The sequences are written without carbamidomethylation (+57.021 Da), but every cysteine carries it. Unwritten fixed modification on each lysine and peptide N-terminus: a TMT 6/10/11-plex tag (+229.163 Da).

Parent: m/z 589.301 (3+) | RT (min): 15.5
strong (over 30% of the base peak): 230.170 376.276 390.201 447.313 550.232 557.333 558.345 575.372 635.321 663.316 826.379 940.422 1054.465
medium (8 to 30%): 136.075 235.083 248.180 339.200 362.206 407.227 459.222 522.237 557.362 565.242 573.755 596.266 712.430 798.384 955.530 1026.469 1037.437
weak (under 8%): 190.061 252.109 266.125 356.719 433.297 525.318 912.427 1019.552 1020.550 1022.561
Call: CCLYNNHQAK, confident, 99%
Chemical formula: C69[13C]8H122N20[15N]2O21S2
Theoretical neutral mass: 1764.8805 Da
Bonds covered: 9 of 9
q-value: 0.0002
Observed mass: 1764.881 Da
Residues the ladder does not order: none
Identified fragments:
m/z 447.313: y2
m/z 230.170: whole tag
m/z 550.232: b2
m/z 663.316: b3
m/z 575.372: y3
m/z 376.276: y1
m/z 940.422: b5
m/z 1054.465: b6
m/z 826.379: b4
m/z 558.345: y3-17
m/z 635.321: a3
m/z 390.201: b1
m/z 136.075: imm(Y)
m/z 522.237: a2
m/z 596.266: b7^2+
m/z 798.384: a4
m/z 712.430: y4
m/z 362.206: a1
m/z 1037.437: b6-17
m/z 1026.469: a6
m/z 557.362: y3-18
m/z 266.125: int. HQ
m/z 912.427: a5
m/z 356.719: y4^2+
m/z 252.109: int. NH

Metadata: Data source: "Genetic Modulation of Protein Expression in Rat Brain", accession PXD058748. Source organism: Rattus norvegicus. Experimental condition: material: whole brain. Proteolysis: trypsin. Instrument: Orbitrap Fusion; fragmentation: HCD.